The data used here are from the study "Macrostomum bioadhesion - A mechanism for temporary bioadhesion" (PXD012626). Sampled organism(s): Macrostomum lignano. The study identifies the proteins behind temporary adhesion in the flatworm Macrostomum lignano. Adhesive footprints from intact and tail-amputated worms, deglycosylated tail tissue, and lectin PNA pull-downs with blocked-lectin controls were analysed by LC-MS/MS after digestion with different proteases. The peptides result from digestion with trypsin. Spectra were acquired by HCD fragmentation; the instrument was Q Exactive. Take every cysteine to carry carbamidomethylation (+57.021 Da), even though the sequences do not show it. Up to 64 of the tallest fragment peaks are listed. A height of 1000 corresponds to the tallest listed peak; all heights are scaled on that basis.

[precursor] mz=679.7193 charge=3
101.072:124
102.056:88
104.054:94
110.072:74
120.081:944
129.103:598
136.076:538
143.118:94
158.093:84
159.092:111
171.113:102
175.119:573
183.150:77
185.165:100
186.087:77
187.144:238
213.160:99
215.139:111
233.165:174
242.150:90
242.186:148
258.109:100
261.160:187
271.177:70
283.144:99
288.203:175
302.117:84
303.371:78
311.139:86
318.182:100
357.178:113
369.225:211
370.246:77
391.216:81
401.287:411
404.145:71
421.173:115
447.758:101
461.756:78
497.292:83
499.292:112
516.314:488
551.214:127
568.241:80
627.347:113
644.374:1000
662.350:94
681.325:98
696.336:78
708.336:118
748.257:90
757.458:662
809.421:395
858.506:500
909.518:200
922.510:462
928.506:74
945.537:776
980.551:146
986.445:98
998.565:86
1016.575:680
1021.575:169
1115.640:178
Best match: LKQEYFLVASTLQDIIR (almost certain)
PTMs: none | Mass error: +2.7 ppm | Intensity explained: 80% | Cleavages seen: 15 of 16
Annotation:
* 101.072 = Q immonium
* 102.056 = E immonium
* 120.081 = F immonium
* 136.076 = Y immonium
* 143.118 = internal VA-CO
* 158.093 = y1-NH3
* 171.113 = internal VA
* 175.119 = y1
* 185.165 = internal LV-CO
* 187.144 = internal TL-CO
* 213.160 = internal LV
* 215.139 = internal TL
* 233.165 = internal FL-CO
* 242.150 = internal LQ
* 242.186 = b2
* 258.109 = internal QE
* 261.160 = internal FL
* 271.177 = y2-NH3
* 283.144 = internal YF-CO
* 288.203 = y2
* 311.139 = internal YF
* 357.178 = internal LQD
* 370.246 = b3
* 401.287 = y3
* 421.173 = internal QEY
* 461.756 = b7²⁺
* 499.292 = b4
* 516.314 = y4
* 568.241 = internal QEYF
* 627.347 = y5-NH3
* 644.374 = y5
* 662.350 = b5
* 757.458 = y6
* 809.421 = b6
* 858.506 = y7
* 922.510 = b7
* 928.506 = y8-NH3
* 945.537 = y8
* 998.565 = y9-H2O
* 1016.575 = y9
* 1021.575 = b8
* 1115.640 = y10